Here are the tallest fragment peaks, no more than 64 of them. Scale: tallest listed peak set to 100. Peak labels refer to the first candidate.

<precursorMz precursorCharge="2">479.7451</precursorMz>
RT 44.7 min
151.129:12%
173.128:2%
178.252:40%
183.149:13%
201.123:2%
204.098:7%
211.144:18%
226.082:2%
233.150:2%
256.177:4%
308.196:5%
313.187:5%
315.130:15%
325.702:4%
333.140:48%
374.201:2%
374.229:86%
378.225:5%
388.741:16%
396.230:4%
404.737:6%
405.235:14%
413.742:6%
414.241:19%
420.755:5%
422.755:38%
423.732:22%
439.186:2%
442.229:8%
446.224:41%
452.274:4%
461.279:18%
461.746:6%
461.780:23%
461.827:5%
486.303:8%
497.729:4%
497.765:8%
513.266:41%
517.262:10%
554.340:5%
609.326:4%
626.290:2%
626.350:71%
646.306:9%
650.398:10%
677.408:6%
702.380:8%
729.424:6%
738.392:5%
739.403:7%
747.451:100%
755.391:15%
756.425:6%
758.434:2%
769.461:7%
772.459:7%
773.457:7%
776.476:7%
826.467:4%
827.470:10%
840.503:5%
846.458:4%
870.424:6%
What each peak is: 204.098 (y2+), 313.187 (b3+), 315.130 (y3-H2O+), 333.140 (y3+), 442.229 (b4+), 446.224 (y4+), 513.266 (b5+), 517.262 (y5+), 609.326 (b6-NH3+), 626.350 (b6+), 646.306 (y6+), 755.391 (b7+), 870.424 (y8-NH3+)
Sequence: ALQEALENA
Confidence: 99%
Alternative assignments: none
Modifications: none; Calculated monoisotopic mass: 957.4767 Da; Precursor error: -1.1 ppm; Bond coverage: 5 of 8; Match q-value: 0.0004; Precursor neutral mass: 957.476 Da; Residues the ladder does not order: A1-Q3, N8-A9

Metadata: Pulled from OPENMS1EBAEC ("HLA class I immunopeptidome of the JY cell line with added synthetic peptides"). The sample is from Homo sapiens. Recorded for this sample: strain: JY cell line. No protease was added before measurement. Precursor fragmentation: CID.